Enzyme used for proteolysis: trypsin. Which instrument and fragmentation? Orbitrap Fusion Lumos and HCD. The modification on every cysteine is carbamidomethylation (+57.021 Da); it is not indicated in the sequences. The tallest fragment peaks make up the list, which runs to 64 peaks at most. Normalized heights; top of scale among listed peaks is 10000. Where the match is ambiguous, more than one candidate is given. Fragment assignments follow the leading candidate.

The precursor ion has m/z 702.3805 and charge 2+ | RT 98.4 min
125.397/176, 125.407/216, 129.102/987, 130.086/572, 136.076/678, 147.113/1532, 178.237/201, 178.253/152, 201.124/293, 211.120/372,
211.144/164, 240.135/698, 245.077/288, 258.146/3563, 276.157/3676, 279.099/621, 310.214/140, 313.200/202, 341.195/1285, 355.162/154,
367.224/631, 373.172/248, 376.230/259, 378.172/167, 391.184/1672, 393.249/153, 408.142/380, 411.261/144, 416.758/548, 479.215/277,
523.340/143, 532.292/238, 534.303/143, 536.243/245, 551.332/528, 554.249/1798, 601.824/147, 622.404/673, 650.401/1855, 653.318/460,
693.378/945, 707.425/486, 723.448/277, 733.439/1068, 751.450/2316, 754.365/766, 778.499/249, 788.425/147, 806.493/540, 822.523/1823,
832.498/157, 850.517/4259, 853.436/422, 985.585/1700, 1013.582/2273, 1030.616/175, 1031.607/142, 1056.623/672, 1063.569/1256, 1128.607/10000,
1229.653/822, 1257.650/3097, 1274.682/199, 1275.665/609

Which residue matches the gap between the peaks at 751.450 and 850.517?
Spacing 99.067 -> valine (V), residue mass 99.068.

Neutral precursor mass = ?
Applying (m/z − 1.00728) × 2 yields 1402.746 Da.

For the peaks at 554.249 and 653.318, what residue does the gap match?
The separation is 99.069, consistent with valine (V) at residue mass 99.068.

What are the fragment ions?
y1 +K = 147.113; y2 +E = 276.157; y3 +D = 391.184; y4 +Y = 554.249; y5 +V = 653.318; y6 +T = 754.365; y7 +V = 853.436; y9 +PL = 1063.569; y9 2+ = 532.292; b3 +[+42.0106]-AAR = 341.195; b5 +PL = 551.332; b6 +V = 650.401; b7 +T = 751.450; b7 2+ = 376.230; b8 +V = 850.517; b9 +Y = 1013.582; b10 +D = 1128.607; b11 +E = 1257.650; y1-H2O = 129.102; y1-NH3 = 130.086; y2-H2O = 258.146; y3-H2O = 373.172; y4-H2O = 536.243; y10-NH3 2+ = 601.824; b5-NH3 = 534.303; b7-H2O = 733.439; b7-H2O 2+ = 367.224; b8-H2O 2+ = 416.758; a3 = 313.200; a5 = 523.340; a6 = 622.404; a8 = 822.523; a9 = 985.585; a11 = 1229.653; prec-H2O 2+ = 693.378; internal VT = 201.124; internal PL = 211.144; internal DE = 245.077; internal YD = 279.099; internal PLV = 310.214; internal YDE = 408.142; internal PLVT = 411.261; internal TVYD = 479.215; immonium Y = 136.076

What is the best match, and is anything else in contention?
[+42.0106]-AARPLVTVYDEK (99%)

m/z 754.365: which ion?
Peak m/z 754.365 -> y6: the last 6 residues (TVYDEK), charge 1+.

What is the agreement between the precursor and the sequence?
Calculated m/z: 702.3801; error: +0.6 ppm.

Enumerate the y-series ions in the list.
y1, y2, y3, y4, y5, y6, y7 and y9.